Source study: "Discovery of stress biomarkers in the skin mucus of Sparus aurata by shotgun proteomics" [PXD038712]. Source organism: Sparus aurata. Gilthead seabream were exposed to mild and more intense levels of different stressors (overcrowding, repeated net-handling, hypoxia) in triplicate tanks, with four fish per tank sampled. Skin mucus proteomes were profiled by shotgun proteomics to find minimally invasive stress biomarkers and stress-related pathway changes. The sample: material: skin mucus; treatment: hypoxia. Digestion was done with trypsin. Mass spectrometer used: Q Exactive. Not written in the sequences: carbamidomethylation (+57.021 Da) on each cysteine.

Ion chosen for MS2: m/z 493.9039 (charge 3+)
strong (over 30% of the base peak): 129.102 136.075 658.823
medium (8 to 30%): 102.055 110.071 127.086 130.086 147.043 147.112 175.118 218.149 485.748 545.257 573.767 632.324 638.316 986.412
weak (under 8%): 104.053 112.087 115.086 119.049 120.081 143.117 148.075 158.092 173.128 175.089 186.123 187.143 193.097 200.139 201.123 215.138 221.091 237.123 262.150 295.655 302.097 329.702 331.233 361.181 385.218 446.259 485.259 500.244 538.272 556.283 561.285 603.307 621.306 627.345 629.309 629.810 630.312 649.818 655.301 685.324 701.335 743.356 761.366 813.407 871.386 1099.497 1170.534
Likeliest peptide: YGSRGPTEADDLAK
Probability: 90%
Also possible: -
Monoisotopic mass: 1478.7001 Da; Error: -6.9 ppm; Bonds covered: 9 of 13; Protein's organism: Sparus aurata; Measured neutral mass: 1478.690 Da; Order not fixed by the main ion series: S3-T7
Labelled peaks:
  136.075 imm. Y
  129.102 y_1-18
  658.823 y_13^2
  147.112 y_1
  130.086 y_1-17
  218.149 y_2
  102.055 imm. E
  632.324 y_6
  630.312 y_12^2
  561.285 y_5
  331.233 y_3
  649.818 y_13-18^2
  446.259 y_4
  193.097 a_2
  112.087 imm. R-17
  221.091 b_2
  761.366 y_7
  201.123 y_2-17
  621.306 y_12-18^2
  302.097 internal ADD
  743.356 y_7-18
  701.335 b_7-18
  200.139 y_2-18
Likely co-fragmented peptide: RLDLEGER/2 at m/z 494.26, with y_1 175.118, y_3 361.181, b_3 385.218, y_5 603.307, b_5 627.345, b_7 813.407